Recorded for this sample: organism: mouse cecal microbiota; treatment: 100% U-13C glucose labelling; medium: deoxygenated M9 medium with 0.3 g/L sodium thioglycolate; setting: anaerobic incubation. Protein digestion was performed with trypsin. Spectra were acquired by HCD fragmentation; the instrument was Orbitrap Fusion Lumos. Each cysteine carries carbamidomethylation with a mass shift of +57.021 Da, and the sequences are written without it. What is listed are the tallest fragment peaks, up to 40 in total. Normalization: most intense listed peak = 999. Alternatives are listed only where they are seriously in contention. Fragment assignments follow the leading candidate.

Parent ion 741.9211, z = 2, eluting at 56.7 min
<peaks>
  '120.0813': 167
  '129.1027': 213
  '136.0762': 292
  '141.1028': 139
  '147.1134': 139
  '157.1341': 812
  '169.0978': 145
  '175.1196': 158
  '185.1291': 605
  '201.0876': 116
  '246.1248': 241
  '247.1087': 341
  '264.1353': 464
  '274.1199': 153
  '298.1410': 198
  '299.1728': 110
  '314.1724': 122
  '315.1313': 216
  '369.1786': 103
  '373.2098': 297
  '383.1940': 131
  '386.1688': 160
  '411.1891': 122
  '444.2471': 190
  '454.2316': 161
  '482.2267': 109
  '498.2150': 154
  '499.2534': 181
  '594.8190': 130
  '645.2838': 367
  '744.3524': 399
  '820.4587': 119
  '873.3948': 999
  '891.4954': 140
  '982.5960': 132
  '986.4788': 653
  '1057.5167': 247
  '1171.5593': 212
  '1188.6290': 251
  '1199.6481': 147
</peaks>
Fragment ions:
147.1134 y1
373.2098 y3
444.2471 y4
982.5960 y10
1199.6481 y12
185.1291 b2
129.1027 y1-18
157.1341 a2
298.1410 internal APE
Best candidate: AIVGCGAALLLAPEK
Estimated probability: 90%
Modifications: only the fixed ones
Cleavages seen: 6 of 14
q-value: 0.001
Cleavage: one end was not made by the enzyme
Stretches of unproven order: A1-I2, G4-C5, G6-L11, P13-E14